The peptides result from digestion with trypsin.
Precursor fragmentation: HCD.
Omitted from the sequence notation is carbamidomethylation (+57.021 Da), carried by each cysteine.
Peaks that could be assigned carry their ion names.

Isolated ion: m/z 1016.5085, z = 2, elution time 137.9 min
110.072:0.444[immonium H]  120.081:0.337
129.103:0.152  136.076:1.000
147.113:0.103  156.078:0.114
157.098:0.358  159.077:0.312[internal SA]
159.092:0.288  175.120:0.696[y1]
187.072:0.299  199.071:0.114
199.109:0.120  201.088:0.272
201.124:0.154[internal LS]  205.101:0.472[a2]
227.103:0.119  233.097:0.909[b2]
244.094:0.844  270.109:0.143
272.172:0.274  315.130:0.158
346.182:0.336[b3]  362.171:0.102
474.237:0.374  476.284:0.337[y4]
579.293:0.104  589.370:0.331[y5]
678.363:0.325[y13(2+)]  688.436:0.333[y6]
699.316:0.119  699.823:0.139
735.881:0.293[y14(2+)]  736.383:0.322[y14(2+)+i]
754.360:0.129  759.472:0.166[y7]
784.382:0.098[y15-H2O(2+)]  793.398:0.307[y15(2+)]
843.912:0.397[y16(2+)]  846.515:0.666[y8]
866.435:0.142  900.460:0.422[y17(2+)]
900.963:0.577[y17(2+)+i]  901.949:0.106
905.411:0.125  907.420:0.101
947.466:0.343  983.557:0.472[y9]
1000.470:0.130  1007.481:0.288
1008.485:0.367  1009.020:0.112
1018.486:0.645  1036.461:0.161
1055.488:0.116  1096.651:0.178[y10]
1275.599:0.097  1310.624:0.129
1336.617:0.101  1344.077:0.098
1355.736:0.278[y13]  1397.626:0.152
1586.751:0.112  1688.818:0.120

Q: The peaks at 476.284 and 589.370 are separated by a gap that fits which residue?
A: It works out to 113.086, which fits leucine or isoleucine (L/I) (residue mass 113.084).

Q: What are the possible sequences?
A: TMLTN(deam)DGSDIHSAVLSTIR, 99%

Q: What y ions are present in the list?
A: y1, y4, y5, y6, y7, y8, y9, y10, y13, y14, y15, y16 and y17.